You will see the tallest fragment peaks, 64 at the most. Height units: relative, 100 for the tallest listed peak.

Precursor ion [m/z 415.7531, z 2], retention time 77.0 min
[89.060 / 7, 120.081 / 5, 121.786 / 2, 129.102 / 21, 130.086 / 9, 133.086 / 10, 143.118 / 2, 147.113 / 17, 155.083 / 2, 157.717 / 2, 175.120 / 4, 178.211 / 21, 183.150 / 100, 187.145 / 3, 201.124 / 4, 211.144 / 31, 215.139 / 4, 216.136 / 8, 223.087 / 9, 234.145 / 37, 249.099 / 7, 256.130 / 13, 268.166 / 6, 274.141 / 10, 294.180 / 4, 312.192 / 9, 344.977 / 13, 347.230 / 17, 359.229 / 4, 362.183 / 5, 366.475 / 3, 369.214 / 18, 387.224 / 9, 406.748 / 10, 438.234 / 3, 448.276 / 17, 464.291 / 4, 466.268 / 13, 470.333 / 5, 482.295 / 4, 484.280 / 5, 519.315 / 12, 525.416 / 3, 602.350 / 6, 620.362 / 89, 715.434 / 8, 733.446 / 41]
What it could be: {"PLTATISK": "99%"}
Molecular formula: C37H67N9O12; Calculated mass: 829.4909 Da; Bond coverage: 7 of 7; Neutral mass: 829.492 Da; Stretches of unproven order: none
Fragment annotation:
  129.102 y_1-H2O
  130.086 y_1-NH3
  147.113 y_1
  183.150 a_2
  187.145 int(LT-CO)
  201.124 int(IS)
  211.144 b_2
  215.139 int(LT)
  216.136 y_2-H2O
  234.145 y_2
  256.130 int(TAT-H2O)
  274.141 int(TAT)
  294.180 b_3-H2O
  312.192 b_3
  347.230 y_3
  387.224 int(LTAT)
  406.748 precursor-H2O++
  448.276 y_4
  466.268 b_5-H2O
  484.280 b_5
  519.315 y_5
  602.350 y_6-H2O
  620.362 y_6
  715.434 y_7-H2O
  733.446 y_7

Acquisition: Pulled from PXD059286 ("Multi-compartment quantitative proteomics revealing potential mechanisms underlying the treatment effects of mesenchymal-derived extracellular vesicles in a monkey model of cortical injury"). Species sampled: Macaca mulatta. Conditions of this sample: material: depleted plasma; health: cortical injury of primary motor cortex; time: 14 days after injury (before second infusion). The peptides result from digestion with trypsin. Run on Orbitrap Fusion Lumos, fragmented with HCD.